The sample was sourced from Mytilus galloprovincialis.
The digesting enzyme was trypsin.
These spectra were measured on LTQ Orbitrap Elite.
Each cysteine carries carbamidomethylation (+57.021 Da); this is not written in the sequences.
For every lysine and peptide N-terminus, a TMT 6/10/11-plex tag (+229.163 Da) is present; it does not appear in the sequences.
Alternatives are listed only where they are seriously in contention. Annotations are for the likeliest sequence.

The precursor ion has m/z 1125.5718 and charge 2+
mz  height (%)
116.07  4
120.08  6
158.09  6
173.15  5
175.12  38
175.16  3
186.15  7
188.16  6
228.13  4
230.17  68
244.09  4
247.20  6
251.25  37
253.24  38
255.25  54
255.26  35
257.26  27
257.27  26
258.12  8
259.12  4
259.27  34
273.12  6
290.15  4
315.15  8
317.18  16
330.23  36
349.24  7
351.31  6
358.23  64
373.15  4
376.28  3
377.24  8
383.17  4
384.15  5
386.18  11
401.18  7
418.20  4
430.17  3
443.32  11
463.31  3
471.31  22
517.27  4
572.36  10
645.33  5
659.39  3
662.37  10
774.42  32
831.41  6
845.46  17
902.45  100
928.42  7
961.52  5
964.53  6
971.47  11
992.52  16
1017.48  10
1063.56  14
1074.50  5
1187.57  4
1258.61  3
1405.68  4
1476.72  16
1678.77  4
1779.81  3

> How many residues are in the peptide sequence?
Number of residues: 18.

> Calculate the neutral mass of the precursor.
2249.129 Da, from (m/z − 1.00728) × 2.

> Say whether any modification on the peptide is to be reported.
Yes. The peptide carries the following: deamidation on N11.

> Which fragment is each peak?
902.45 [y7], 230.17 [cleaved tag], 358.23 [b1], 175.12 [y1], 330.23 [a1], 774.42 [b5], 471.31 [b2], 845.46 [b6], 992.52 [b7], 1476.72 [y13], 1063.56 [b8], 443.32 [a2], 386.18 [internal-AWQ], 572.36 [b3], 1017.48 [y8], 258.12 [internal-AW], 315.15 [internal-WQ], 401.18 [y3-NH3], 831.41 [y6], 158.09 [y1-NH3], 964.53 [a7], 273.12 [y2-NH3], 120.08 [imm F], 1074.50 [y9], 645.33 [y5], 1187.57 [y10], 228.13 [internal-QV], 373.15 [internal-N[Deamidated]AW], 290.15 [y2], 1405.68 [y12], 418.20 [y3], 517.27 [y4], 244.09 [internal-QD], 1258.61 [y11], 659.39 [b4], 430.17 [internal-GN[Deamidated]AW]

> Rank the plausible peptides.
QITSDAFALGN[Deamidated]AWQVQDR, 0.99

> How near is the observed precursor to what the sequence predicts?
The m/z should be 1125.5713 in theory, so the error is +0.5 ppm.